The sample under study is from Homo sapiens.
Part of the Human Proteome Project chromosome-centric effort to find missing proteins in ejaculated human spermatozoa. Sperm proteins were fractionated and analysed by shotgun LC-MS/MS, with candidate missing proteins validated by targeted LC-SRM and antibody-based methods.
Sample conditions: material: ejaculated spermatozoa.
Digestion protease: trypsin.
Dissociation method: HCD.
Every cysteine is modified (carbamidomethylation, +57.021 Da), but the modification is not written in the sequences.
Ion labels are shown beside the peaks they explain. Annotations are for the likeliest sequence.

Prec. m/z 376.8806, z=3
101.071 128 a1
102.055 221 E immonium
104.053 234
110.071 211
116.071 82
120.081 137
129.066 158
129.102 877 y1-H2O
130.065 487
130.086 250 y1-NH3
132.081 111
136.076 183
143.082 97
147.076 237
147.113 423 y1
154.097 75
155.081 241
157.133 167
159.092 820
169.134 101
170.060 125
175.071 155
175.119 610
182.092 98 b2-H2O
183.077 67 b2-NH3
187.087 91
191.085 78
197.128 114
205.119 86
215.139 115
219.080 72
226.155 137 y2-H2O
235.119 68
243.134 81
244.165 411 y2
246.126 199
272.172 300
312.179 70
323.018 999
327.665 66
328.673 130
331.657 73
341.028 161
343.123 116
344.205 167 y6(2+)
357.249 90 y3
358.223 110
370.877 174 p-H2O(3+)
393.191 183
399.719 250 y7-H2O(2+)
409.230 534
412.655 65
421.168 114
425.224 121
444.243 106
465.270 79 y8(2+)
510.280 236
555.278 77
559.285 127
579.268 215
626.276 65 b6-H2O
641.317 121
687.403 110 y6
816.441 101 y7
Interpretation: QALESDKLPK, 0.99
Modifications: none
Elemental formula: C49H85N13O17
Precursor mass error: +1.2 ppm
Protein match: Hydrocephalus-inducing protein homolog (HYDIN, Q4G0P3)
Residues: 2583-2592
Neutral mass: 1127.620 Da
Order not fixed by the main ion series: Q1-A2, S5-K7